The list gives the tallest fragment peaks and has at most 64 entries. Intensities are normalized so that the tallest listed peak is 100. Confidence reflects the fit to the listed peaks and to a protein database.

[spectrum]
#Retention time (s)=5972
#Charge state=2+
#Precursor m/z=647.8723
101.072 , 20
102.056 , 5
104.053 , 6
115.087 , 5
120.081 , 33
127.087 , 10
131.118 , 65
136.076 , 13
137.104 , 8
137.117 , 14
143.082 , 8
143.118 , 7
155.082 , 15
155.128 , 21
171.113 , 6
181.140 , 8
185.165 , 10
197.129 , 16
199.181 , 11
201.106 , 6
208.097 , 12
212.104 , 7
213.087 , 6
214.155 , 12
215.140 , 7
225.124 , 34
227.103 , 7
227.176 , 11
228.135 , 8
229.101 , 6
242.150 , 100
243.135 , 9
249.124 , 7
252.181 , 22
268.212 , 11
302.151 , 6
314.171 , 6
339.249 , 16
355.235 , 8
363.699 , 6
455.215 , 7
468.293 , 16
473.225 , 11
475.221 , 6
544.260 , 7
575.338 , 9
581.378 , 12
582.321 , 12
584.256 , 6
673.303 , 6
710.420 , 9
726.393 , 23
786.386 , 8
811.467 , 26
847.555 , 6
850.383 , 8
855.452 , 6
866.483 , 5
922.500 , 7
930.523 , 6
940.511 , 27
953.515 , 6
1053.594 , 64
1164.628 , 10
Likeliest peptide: LQLETEIEALK[Label:13C(6)15N(2)]
Match confidence: 0.99
Modified residues: a heavy SILAC label on K11
Calculated mass: 1293.7271 Da
Intensity explained: 51%
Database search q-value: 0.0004
Source protein: Keratin, type I cytoskeletal 18 (KRT18, P05783)
Position in protein: 197-207
Observed mass: 1293.730 Da
Residues whose order the peaks leave open: L1-Q2
Annotation:
155.128  y_1
268.212  y_2
339.249  y_3
468.293  y_4
581.378  y_5
710.420  y_6
811.467  y_7
940.511  y_8
1053.594  y_9
242.150  b_2
355.235  b_3
137.117  y_1-H2O
922.500  y_8-H2O
1164.628  y_10-NH3
582.321  y_10-H2O 2+
225.124  b_2-NH3
214.155  a_2
215.140  LE-CO internal
243.135  LE internal
314.171  IEA internal
473.225  LETE internal
101.072  immonium Q
102.056  immonium E

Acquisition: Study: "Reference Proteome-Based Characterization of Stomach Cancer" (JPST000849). The sample comes from Homo sapiens. Conditions of this sample: strain: MKN-74; material: cells; health: stomach cancer; fraction: fraction 7. Enzyme: trypsin. Data were collected with HCD fragmentation on Q Exactive.